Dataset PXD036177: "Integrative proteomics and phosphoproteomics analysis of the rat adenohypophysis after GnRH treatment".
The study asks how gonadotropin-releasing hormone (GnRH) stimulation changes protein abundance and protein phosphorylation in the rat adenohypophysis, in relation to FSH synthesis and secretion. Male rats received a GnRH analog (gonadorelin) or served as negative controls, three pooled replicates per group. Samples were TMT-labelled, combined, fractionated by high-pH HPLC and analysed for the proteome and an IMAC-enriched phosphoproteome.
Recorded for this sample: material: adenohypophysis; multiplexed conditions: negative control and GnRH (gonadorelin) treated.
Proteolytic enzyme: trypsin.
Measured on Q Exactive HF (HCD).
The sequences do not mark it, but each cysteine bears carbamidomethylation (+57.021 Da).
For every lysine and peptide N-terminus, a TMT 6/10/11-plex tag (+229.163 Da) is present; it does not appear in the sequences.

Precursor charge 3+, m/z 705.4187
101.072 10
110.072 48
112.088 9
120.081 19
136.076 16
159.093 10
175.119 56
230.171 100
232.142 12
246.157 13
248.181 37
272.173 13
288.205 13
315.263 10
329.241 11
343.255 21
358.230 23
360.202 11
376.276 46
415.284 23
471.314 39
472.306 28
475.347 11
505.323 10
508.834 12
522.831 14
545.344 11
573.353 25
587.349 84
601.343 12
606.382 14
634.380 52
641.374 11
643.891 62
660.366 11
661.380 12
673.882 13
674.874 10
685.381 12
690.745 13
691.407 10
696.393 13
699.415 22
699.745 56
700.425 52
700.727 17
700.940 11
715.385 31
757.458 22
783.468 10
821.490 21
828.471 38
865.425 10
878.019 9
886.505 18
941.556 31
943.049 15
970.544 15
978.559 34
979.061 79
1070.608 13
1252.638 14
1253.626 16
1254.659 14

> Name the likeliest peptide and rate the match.
IKENTEIINQLQGR
Reliability: 99%

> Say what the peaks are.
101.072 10 Imm-Q
110.072 48 none
112.088 9 Imm-R-NH3
120.081 19 none
136.076 16 none
159.093 10 none
175.119 56 y1
230.171 100 intact tag
232.142 12 y2
246.157 13 none
248.181 37 none
272.173 13 none
288.205 13 none
315.263 10 a1
329.241 11 none
343.255 21 b1
358.230 23 none
360.202 11 y3
376.276 46 none
415.284 23 b3++
471.314 39 none
472.306 28 b4++
475.347 11 none
505.323 10 none
508.834 12 none
522.831 14 b5++
545.344 11 none
573.353 25 none
587.349 84 b6++
601.343 12 y5
606.382 14 none
634.380 52 none
641.374 11 none
643.891 62 b7++
660.366 11 none
661.380 12 none
673.882 13 none
674.874 10 none
685.381 12 none
690.745 13 none
691.407 10 none
696.393 13 none
699.415 22 prec-H2O+++
699.745 56 prec-NH3+++
700.425 52 b8++
700.727 17 none
700.940 11 none
715.385 31 y6
757.458 22 b9++
783.468 10 none
821.490 21 b10++
828.471 38 y7
865.425 10 none
878.019 9 b11++
886.505 18 y13++
941.556 31 y8
943.049 15 none
970.544 15 none
978.559 34 none
979.061 79 none
1070.608 13 y9
1252.638 14 none
1253.626 16 none
1254.659 14 none

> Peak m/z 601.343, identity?
m/z 601.343, ion y5, the last 5 residues (QLQGR), charge 1+.